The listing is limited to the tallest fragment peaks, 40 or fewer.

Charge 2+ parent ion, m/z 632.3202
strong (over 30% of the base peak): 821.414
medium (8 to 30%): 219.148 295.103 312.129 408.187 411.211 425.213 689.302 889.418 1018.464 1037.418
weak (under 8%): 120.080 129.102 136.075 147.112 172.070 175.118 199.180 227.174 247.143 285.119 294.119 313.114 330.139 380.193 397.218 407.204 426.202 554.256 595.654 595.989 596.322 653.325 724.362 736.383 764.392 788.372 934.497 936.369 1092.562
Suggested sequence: GNGTIPAVYSER - 99%
PTMs: none
Chemical formula: C54H86N16O19
Monoisotopic mass: 1262.6255 Da
Error: +0.3 ppm
Share of listed intensity explained: 53%
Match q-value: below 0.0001
Precursor neutral mass: 1262.626 Da
Marked peaks: 136.08 (imm Y); 172.07 (b2+); 175.12 (y1+); 312.13 (b4-H2O+); 313.11 (b4-NH3+); 330.14 (b4+); 411.21 (y7++); 425.21 (b5-H2O+); 426.20 (b5-NH3+); 554.26 (y4+); 653.33 (y5+); 724.36 (y6+); 821.41 (y7+); 934.50 (y8+); 1092.56 (y10+)

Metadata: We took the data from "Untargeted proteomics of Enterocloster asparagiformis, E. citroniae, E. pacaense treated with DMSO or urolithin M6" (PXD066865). The peptides result from digestion with trypsin. The measurements were made on Orbitrap Fusion.